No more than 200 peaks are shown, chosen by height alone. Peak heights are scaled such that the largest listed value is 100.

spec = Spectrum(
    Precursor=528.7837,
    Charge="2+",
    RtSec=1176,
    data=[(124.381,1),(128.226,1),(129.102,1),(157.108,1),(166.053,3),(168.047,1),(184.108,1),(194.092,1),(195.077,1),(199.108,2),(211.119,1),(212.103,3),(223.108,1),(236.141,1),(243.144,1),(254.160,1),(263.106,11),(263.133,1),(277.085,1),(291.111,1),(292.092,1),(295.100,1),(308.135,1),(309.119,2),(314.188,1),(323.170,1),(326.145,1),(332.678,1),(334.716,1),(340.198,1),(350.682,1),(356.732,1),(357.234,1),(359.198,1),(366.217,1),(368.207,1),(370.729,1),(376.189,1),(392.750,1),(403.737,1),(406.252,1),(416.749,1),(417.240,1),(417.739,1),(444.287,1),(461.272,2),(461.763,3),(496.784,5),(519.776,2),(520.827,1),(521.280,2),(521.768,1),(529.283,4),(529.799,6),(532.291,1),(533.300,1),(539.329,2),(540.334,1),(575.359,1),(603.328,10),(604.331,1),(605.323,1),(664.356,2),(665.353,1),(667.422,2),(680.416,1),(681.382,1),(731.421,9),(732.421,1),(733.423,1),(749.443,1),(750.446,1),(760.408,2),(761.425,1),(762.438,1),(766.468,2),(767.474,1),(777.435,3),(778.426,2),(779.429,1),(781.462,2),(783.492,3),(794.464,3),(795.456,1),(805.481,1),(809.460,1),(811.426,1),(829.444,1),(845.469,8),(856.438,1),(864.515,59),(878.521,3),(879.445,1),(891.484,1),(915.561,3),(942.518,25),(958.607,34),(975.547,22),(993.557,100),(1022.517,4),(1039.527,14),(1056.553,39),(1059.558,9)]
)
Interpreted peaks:
- y1+ +M(+15.99), 166.053
- y2+ +P, 263.106
- y3+ +I, 376.189
- y4+ +R, 532.291
- y5+ +A, 603.328
- y6+ +K, 731.421
- y6++, 366.217
- y7+ +N, 845.469
- y8+ +P, 942.518
- b2+ +NP, 212.103
- b3+ +N, 326.145
- b6+ +KAR, 681.382
- b7+ +I, 794.464
- y2-CH4SO+, 199.108
- y5-CH4SO+, 539.329
- y6-CH4SO+, 667.422
- y7-CH4SO+, 781.462
- y8-CH4SO+, 878.521
- b2-H2O+, 194.092
- b2-NH3+, 195.077
- b3-H2O+, 308.135
- b3-NH3+, 309.119
- b6-NH3+, 664.356
- b6-NH3++, 332.678
- b7-NH3+, 777.435
- a2+, 184.108
- a7+, 766.468
- precursor-CH4SO++, 496.784
- precursor-H2O++, 519.776
- PNK internal, 340.198
- PNKARI internal, 680.416
- y5-CH4SO+ isotope, 540.334
- y5+ isotope, 604.331
- b6-NH3+ isotope, 665.353
- y6+ isotope, 732.421
- y6+ 2nd isotope, 733.423
- a7+ isotope, 767.474
Likeliest peptide: NPNKARIPM(+15.99)
How sure: 99%
Other candidates: none found
PTMs: oxidation on M9
Calculated mass: 1055.5546 Da
Explained intensity: 25%
Cleavages seen: 8 of 8
Protein match: Protein mono-ADP-ribosyltransferase PARP15 (PARP15, Q460N3)
Protein positions: 270-278
Order taken from the database: none

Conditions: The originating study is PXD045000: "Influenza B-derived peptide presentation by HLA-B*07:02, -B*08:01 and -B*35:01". The sample material stems from Homo sapiens. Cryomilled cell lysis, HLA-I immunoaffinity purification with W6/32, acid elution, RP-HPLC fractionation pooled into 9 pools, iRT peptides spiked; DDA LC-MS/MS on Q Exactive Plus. These peptides were analyzed without prior protease digestion.